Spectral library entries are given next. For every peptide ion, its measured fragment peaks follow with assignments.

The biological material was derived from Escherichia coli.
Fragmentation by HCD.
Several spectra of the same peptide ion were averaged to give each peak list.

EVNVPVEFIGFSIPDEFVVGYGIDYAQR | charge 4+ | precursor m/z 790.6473
226.120	14
227.103	34
229.156	61
230.115	24
243.135	12
244.130	33
245.113	30
274.120	14
278.115	12 int GYG
284.126	15
299.172	15
325.152	35 b3-H2O+
326.211	18
342.132	42 int PDE
342.181	16
343.164	32 b3+
344.184	46
383.232	32
396.226	18
397.212	14
414.238	12 a4+
424.219	15 b4-H2O+
442.231	20 b4+
455.268	13
461.204	12
473.242	23 int PVEF
489.200	35 int PDEF
537.281	44 y4+
560.273	17
583.328	54
584.324	18
586.322	14 int PVEFI
588.269	29 int PDEFV
638.351	20 b6+
643.342	15 int PVEFIG
650.318	14
652.308	41 y5+
663.318	13
687.339	16 int PDEFVV
720.367	20
762.391	13
765.391	24 y6+
767.394	24 b7+
805.402	14
821.447	21
822.416	75 y7+
827.433	21
834.475	15
852.477	15
861.422	21
906.453	16
914.466	25 b8+
926.504	39
933.542	12
985.481	33 y8+
1007.544	37
1008.543	39
1032.612	18
1042.500	100 y9+
1084.569	13 b10+
1141.567	57 y10+
1240.630	19 y11+
1298.643	18
1728.822	19 y15+
Match confidence: confident, 99%

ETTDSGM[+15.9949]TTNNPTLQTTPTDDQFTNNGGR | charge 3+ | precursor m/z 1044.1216
138.055	40
168.066	26
171.113	15
175.120	7 y1+
181.097	18
185.092	18
195.077	11
203.103	7 a2+
204.087	45
212.103	18 int NP
213.087	12 b2-H2O+
217.082	6 int TD
230.114	8 int QT
231.098	5 b2+
232.141	5 y2+
242.150	10 int LQ
289.162	39 y3+
294.181	7
295.141	11 int NPT-H2O
296.124	11
313.151	10 int NPT
314.135	14 b3-H2O+
325.188	8
386.179	5 y4-NH3+
403.205	11 y4+
411.152	6
429.162	19 b4-H2O+
431.190	5 int TTNN
440.251	17 int PTLQ
516.195	9 b5-H2O+
517.252	13 y5+
523.290	9
555.204	11
557.219	7 int PTDDQ
573.213	9 b6-H2O+
618.300	25 y6+
619.295	13 y6+ 13C
624.336	7
652.282	5 y12-H2O++
652.781	7 y12-NH3++
661.293	38 y12++
711.818	6 y13++
720.250	8 b7-H2O+
738.260	6 b7+
765.366	22 y7+
821.299	6 b8-H2O+
876.386	11
893.427	24 y8+
904.332	5
1008.450	20 y9+
1123.479	13 y10+
1133.412	7
1150.432	7 b11-H2O+
1151.427	8 b11-NH3+
1168.444	12 b11+
1224.530	10 y11+
1303.568	7 y12-H2O+
1304.558	10 y12-NH3+
1305.545	8 y12-NH3+ 13C
1321.579	100 y12+
1422.628	16 y13+
1523.677	13 y14+
1634.701	6 y15-NH3+
1651.722	5 y15+
Match confidence: confident, 99%